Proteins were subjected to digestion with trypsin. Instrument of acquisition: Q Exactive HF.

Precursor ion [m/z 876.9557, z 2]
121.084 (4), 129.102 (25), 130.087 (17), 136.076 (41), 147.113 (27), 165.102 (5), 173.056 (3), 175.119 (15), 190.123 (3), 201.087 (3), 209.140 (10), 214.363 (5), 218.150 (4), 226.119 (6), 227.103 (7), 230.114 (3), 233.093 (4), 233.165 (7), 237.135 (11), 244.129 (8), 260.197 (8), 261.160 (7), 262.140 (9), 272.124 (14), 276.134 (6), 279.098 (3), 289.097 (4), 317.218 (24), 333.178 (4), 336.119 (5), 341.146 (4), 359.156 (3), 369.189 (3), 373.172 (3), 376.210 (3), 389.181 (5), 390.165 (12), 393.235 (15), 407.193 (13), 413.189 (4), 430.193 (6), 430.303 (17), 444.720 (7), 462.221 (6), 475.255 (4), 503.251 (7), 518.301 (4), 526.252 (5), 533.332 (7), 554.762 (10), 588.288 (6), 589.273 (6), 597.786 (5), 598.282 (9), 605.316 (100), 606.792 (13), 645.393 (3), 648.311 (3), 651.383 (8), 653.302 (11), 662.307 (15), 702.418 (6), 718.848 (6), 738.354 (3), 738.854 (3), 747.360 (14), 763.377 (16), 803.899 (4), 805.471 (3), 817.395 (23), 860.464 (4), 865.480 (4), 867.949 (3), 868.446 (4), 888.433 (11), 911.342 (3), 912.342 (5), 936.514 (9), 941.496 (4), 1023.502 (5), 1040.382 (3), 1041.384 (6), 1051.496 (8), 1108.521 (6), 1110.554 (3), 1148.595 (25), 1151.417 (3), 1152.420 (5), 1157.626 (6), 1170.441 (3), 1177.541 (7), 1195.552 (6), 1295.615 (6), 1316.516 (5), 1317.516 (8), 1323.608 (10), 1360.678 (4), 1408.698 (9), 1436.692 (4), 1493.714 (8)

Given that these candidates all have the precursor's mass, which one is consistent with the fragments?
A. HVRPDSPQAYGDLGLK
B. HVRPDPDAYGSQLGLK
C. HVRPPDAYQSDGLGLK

It's B: HVRPDPDAYGSQLGLK. Counting the matched b and y ions gives 16 for A, 29 for B and 14 for C.

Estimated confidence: very strong, 99%
Peak identities: 129.102: y1-18; 130.087: y1-17; 136.076: imm Y; 147.113: y1; 209.140: a2; 237.135: b2; 260.197: y2; 317.218: y3; 369.189: internal RPD; 376.210: b3-17; 393.235: b3; 430.303: y4; 444.720: b8^2; 526.252: b9^2; 554.762: b10^2; 588.288: b5-17; 589.273: b11-18^2; 598.282: b11^2; 605.316: b5; 645.393: y6; 653.302: b12-18^2; 662.307: b12^2; 702.418: y7; 718.848: b13^2; 738.354: b14-18^2; 738.854: b14-17^2; 747.360: b14^2; 803.899: b15^2; 817.395: b7; 865.480: y8; 867.949: parent-18^2; 868.446: parent-17^2; 888.433: b8; 936.514: y9; 1023.502: a9; 1051.496: b9; 1108.521: b10; 1148.595: y11; 1177.541: b11-18; 1195.552: b11; 1295.615: a12; 1323.608: b12; 1360.678: y13; 1408.698: a13; 1436.692: b13; 1493.714: b14